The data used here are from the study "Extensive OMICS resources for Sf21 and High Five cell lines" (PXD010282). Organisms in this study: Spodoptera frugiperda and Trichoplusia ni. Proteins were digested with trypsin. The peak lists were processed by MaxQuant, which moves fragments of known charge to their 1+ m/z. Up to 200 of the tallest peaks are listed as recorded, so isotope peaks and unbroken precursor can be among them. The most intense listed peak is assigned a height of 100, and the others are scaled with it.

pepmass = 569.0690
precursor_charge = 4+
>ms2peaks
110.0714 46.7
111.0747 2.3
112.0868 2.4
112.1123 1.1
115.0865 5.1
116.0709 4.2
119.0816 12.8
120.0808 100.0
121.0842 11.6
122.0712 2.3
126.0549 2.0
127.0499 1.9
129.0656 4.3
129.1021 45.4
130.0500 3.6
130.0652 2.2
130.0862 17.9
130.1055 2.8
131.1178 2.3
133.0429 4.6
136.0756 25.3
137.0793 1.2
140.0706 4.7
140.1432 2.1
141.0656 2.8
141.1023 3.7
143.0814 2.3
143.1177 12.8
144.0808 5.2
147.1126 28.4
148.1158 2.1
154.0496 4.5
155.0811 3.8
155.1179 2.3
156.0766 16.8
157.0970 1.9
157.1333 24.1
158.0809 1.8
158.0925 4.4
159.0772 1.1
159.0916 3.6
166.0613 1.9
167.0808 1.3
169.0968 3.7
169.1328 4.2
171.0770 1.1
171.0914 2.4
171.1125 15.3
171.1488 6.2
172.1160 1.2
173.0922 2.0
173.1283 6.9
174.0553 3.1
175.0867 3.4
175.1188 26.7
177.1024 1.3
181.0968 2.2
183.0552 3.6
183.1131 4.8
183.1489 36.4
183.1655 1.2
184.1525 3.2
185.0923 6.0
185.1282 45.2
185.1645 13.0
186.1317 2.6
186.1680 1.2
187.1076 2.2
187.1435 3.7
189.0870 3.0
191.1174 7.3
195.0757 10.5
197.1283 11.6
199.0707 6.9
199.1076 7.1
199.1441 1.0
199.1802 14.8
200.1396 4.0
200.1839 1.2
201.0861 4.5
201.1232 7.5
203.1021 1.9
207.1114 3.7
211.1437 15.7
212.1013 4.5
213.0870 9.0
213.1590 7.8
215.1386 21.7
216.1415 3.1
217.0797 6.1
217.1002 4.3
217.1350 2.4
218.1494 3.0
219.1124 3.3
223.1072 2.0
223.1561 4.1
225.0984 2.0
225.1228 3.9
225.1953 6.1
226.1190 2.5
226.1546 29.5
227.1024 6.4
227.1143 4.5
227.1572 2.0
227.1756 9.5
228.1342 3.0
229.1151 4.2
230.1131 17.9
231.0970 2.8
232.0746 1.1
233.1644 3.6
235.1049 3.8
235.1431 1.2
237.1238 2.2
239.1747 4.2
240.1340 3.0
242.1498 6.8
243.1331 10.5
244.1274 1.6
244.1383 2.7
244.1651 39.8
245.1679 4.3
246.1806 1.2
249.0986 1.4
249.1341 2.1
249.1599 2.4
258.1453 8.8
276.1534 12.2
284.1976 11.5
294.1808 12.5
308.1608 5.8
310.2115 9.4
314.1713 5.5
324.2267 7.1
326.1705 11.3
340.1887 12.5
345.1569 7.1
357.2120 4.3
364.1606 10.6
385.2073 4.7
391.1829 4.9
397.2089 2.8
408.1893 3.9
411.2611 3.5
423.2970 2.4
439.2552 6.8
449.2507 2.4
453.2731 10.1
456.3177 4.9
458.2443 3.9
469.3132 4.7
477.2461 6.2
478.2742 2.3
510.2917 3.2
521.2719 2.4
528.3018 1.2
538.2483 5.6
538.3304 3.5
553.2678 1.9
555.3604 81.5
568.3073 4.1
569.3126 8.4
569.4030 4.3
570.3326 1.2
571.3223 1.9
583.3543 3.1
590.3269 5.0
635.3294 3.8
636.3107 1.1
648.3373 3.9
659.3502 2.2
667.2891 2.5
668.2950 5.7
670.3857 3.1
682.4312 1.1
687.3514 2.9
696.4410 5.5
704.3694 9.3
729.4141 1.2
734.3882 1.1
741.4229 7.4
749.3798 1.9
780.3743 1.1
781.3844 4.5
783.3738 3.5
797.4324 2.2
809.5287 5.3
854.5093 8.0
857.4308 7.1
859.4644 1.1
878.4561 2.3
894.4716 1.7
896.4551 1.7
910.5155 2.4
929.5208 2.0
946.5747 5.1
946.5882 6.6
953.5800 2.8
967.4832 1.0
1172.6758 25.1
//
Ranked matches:
* ETILAFSEPIPEHILNPKPK | probable, 90%
Mods: none | Chemical formula: C106H169N25O30 | Calculated mass: 2272.2467 Da | Mass error: +0.1 ppm | Order taken from the database: E1-T2, I3-A5, F6-I10, P11-E12, P17-K18
Interpreted peaks:
147.1126 → y1+ +K
244.1651 → y2+ +P
469.3132 → y4+ +PK
583.3543 → y5+ +N
696.4410 → y6+ +L
809.5287 → y7+ +I
946.5882 → y8+ +H
1172.6758 → y10+ +PE
231.0970 → b2+ +ET
528.3018 → b5+ +ILA
129.1021 → y1-H2O+
130.0862 → y1-NH3+
226.1546 → y2-H2O+
213.0870 → b2-H2O+
326.1705 → b3-H2O+
439.2552 → b4-H2O+
510.2917 → b5-H2O+
894.4716 → b16-NH3++
203.1021 → a2+
340.1887 → int EPI
364.1606 → int PEH
477.2461 → int IPEH
478.2742 → int HILN
590.3269 → int PEHIL
704.3694 → int PEHILN
110.0714 → H immonium
120.0808 → F immonium
111.0747 → H immonium isotope
121.0842 → F immonium isotope
148.1158 → y1+ isotope
227.1572 → y2-H2O+ isotope
245.1679 → y2+ isotope